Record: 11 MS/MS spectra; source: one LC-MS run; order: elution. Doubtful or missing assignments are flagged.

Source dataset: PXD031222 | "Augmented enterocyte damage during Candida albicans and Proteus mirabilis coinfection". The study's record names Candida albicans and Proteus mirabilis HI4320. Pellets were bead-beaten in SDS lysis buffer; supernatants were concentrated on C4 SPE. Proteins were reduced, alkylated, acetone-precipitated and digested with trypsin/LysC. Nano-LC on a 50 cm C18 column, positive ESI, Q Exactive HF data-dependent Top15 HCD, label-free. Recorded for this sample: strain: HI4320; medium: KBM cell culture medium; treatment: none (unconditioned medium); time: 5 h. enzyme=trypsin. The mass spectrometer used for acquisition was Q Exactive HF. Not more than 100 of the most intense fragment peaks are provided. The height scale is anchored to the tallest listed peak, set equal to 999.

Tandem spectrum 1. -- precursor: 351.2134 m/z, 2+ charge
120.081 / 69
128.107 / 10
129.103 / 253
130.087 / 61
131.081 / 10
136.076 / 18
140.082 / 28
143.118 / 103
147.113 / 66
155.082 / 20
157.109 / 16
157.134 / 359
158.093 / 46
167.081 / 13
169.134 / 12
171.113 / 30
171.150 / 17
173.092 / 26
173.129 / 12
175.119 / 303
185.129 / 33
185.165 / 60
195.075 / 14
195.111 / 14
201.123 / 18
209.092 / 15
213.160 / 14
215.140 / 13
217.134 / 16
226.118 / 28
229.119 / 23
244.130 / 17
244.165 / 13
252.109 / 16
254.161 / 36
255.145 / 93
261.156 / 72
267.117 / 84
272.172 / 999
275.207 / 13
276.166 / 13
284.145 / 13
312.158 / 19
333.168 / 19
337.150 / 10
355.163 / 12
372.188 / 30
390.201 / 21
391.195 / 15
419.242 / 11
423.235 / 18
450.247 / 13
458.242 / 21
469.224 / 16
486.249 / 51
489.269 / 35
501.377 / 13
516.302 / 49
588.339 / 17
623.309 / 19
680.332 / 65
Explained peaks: no ion series assigned
First choice: no reliable match

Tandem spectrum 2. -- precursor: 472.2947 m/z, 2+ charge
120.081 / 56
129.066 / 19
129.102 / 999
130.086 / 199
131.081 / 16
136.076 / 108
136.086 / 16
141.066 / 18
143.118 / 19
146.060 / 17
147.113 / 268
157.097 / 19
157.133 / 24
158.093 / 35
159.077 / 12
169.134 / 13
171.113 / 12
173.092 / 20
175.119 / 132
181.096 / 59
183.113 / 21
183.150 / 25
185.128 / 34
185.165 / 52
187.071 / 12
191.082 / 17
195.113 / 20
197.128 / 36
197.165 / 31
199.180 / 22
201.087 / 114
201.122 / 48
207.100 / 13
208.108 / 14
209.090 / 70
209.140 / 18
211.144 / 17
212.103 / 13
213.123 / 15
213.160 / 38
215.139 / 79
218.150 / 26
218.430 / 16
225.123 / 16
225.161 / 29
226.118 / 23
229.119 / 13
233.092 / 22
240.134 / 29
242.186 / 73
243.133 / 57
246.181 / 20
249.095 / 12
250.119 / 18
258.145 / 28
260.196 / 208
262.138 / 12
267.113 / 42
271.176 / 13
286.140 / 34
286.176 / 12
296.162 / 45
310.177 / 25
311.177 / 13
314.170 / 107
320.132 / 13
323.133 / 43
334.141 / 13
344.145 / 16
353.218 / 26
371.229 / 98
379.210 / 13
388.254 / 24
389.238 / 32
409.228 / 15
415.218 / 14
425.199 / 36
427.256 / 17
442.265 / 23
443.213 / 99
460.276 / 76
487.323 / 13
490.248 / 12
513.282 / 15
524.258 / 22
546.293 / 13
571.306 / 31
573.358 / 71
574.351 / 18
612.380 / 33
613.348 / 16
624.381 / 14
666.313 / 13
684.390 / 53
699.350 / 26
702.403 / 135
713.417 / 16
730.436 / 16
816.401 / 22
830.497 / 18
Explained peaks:
y1-H2O: 129.102
y1: 147.113
y2: 260.196
y1-NH3: 130.086
y6: 702.403
int. EIA: 314.170
int. EIAE: 443.213
b3: 371.229
y4: 460.276
b2: 242.186
y5: 573.358
b6: 684.390
int. EIA-H2O: 296.162
y3: 389.238
b2-NH3: 225.161
b3-H2O: 353.218
y4-H2O: 442.265
y7: 830.497
int. IAEI: 427.256
First choice: LKEIAEIK [98%]

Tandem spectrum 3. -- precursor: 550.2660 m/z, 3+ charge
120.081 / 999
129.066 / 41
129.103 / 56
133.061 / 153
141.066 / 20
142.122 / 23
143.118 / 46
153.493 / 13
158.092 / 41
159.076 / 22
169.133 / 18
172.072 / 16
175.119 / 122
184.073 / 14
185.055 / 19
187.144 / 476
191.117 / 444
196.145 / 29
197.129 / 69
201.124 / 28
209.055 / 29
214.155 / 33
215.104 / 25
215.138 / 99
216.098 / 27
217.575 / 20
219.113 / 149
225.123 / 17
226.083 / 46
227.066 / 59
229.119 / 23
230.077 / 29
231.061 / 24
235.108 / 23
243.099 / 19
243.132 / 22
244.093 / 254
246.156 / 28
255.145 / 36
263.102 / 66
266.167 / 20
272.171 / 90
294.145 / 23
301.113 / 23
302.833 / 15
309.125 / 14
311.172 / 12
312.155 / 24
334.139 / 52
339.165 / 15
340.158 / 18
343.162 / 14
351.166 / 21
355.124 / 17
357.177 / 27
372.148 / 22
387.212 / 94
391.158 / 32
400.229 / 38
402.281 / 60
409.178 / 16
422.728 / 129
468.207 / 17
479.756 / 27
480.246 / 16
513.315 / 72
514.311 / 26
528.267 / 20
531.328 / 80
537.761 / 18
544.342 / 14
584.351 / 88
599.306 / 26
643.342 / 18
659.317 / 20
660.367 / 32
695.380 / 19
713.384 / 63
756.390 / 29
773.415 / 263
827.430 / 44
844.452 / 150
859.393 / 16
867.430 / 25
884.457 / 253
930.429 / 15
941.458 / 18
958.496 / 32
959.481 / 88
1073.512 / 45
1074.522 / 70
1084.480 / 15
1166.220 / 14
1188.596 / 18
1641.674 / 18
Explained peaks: no ion series assigned
First choice: unknown

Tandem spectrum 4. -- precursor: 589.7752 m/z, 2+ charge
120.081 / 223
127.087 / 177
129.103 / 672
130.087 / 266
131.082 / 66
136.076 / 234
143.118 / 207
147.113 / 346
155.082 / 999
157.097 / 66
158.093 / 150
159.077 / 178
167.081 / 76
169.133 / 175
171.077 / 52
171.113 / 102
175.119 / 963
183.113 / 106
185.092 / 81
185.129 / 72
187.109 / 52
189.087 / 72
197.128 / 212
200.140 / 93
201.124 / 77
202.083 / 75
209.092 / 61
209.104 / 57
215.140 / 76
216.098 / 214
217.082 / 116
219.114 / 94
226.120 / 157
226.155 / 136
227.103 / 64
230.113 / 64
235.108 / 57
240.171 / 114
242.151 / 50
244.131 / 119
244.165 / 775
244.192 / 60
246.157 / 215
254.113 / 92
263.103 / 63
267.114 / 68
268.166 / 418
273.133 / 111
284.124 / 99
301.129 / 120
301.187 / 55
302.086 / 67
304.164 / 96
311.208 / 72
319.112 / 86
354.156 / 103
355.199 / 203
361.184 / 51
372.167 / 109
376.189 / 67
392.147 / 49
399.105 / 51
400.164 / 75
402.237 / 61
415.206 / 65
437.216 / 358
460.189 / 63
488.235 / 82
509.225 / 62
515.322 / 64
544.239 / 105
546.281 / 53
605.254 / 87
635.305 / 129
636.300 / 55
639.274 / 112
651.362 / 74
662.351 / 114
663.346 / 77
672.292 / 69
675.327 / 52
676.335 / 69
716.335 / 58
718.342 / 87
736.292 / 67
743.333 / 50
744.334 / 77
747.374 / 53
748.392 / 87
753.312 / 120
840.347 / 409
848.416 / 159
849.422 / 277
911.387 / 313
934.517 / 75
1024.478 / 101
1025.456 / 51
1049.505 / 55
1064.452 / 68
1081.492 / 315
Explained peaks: no ion series assigned
First choice: unassigned

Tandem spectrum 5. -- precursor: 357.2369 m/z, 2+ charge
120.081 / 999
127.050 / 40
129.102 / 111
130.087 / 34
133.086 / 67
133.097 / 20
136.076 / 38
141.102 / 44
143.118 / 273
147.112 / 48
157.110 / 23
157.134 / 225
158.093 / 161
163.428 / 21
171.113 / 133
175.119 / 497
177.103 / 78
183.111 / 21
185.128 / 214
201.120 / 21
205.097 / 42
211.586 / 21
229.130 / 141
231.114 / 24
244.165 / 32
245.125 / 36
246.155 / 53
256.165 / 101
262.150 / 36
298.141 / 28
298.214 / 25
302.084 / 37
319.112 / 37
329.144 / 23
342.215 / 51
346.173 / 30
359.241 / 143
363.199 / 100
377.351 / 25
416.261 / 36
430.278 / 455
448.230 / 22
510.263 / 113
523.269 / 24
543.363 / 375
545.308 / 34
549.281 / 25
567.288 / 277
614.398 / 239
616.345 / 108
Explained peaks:
y1: 175.119
y4: 430.278
y5: 543.363
a2: 143.118
y6: 614.398
int. AI-CO: 157.134
int. AI: 185.128
y1-NH3: 158.093
y3: 359.241
y2-NH3: 229.130
b2: 171.113
int. AIA: 256.165
y2: 246.155
y3-NH3: 342.215
int. IAI: 298.214
y1-H2O: 157.110
First choice: VAIAIAR [95%]

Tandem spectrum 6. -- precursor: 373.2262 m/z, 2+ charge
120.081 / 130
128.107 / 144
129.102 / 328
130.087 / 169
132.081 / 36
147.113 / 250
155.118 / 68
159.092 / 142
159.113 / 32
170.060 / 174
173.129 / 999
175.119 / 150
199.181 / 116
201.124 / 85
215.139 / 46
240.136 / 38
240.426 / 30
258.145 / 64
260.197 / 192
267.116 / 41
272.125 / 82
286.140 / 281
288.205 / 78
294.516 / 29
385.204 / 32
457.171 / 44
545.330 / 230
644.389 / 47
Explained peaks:
a2: 173.129
y1-H2O: 129.102
int. GDL: 286.140
y1: 147.113
y5: 545.330
y2: 260.197
y1-NH3: 130.087
b2: 201.124
int. VGD: 272.125
b3: 258.145
b3-H2O: 240.136
First choice: TVGDLLK [70%] or SLGVEIK [10%]

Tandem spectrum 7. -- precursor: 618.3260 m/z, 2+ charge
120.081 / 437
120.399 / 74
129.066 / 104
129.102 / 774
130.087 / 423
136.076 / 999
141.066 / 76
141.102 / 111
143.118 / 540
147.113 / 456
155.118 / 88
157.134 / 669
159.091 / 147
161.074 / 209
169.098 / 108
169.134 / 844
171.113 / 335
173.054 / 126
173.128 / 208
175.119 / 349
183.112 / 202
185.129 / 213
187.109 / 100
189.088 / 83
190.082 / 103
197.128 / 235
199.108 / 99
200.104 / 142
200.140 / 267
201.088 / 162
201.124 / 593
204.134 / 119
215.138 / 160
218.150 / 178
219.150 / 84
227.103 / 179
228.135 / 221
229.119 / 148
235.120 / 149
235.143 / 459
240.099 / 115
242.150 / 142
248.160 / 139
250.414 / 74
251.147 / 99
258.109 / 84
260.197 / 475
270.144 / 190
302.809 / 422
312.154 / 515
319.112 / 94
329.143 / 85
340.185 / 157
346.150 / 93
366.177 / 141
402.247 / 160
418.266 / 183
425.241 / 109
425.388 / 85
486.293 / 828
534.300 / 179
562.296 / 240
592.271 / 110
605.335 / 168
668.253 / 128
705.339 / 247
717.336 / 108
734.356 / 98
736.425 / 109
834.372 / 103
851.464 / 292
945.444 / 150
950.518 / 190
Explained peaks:
y4: 486.293
y1-H2O: 129.102
y2: 260.197
y1: 147.113
y1-NH3: 130.087
y7: 851.464
a2: 161.074
y8: 950.518
y5-H2O: 605.335
y6: 736.425
First choice: GMPVDIHPELK [90%]

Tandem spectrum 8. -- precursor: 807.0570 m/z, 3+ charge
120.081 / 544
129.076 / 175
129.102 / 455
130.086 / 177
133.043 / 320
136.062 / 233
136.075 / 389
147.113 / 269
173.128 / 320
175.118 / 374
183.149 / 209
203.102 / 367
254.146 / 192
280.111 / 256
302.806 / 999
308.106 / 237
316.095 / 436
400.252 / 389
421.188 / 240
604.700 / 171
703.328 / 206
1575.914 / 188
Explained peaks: no ion series assigned
First choice: not identified

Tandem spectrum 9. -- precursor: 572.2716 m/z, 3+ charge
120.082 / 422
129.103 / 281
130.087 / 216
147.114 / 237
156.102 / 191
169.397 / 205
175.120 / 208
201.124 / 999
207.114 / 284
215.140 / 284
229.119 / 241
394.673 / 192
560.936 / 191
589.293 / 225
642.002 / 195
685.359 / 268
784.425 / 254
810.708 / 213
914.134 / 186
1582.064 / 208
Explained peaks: no ion series assigned
First choice: not identified

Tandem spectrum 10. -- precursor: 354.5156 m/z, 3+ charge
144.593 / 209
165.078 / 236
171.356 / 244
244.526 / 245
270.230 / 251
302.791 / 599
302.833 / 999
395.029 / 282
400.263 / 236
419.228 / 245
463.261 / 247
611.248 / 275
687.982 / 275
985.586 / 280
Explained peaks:
y6^2: 419.228
First choice: SHLDMFRR [40%]

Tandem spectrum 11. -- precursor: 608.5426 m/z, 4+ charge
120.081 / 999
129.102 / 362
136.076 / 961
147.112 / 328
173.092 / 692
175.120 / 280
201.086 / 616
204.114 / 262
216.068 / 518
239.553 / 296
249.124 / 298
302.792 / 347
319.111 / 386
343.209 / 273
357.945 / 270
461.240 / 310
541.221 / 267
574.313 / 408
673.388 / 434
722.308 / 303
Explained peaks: no ion series assigned
First choice: unknown